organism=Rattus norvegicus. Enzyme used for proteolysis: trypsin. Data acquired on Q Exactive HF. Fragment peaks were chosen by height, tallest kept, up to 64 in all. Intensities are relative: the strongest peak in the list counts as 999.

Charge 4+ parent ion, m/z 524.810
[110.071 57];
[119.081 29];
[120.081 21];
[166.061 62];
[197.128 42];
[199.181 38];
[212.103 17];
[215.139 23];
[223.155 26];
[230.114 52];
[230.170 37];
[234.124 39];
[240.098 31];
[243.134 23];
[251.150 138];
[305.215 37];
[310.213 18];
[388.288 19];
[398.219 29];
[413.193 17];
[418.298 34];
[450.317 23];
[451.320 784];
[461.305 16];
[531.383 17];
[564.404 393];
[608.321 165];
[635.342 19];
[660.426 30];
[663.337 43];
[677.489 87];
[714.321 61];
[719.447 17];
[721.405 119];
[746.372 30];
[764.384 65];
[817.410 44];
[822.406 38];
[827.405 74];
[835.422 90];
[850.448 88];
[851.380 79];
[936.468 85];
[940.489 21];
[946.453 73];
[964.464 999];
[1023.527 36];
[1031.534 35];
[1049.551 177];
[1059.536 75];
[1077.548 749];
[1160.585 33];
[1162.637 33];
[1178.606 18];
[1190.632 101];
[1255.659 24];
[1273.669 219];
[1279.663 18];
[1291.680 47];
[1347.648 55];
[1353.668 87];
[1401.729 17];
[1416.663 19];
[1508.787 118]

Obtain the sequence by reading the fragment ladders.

Charge 4+ and m/z 524.810 put the neutral mass of the precursor at 2095.211 Da.

From a start of water plus a proton (19.018), the y ions read from the C-terminal end:
y1 451.320: +432.302 = K(+304.21)
y2 564.404: +113.084 = L/I
y3 677.489: +113.085 = L/I
Last y -> MH+ (whole peptide): 1418.73 = residues left unassigned

Reading the b ions from the N-terminus, with a proton (1.007) as the start:
b2 251.150: +250.143 = possibly H + L/I (order not shown)
b3 398.219: +147.069 = F
b5 663.337: +265.118 = possibly H + Q (order not shown)
b6 764.384: +101.047 = T
b7 835.422: +71.038 = A
b8 964.464: +129.042 = E
b9 1077.548: +113.084 = L/I
b10 1190.632: +113.084 = L/I
b11 1291.680: +101.048 = T

The complement of y 677.489 lies 128.06 from b 1291.680: Q

Partial sequence: <250.143>F<265.118>TAELLTQLLK[+304.2071]. Any L could be I.

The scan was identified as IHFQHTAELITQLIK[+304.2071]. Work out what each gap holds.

IH weighs 250.143, for the gap of 250.143.
QH weighs 265.117, for the gap of 265.118.
The whole peptide comes to 2095.211 Da, against 2095.211 measured.

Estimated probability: 99%
Peak assignments:
110.071	immonium H
120.081	immonium F
197.128	int IT-H2O
212.103	int TQ-H2O
215.139	int IT
223.155	a2
230.114	int TQ
243.134	int EL
251.150	b2
305.215	intact tag
398.219	b3
413.193	int HFQ
451.320	y1
564.404	y2
635.342	a5
663.337	b5
677.489	y3
746.372	b6-H2O
764.384	b6
817.410	b7-H2O
835.422	b7
936.468	a8
946.453	b8-H2O
964.464	b8
1049.551	a9
1059.536	b9-H2O
1077.548	b9
1162.637	a10
1190.632	b10
1273.669	b11-H2O
1291.680	b11
1401.729	b12-H2O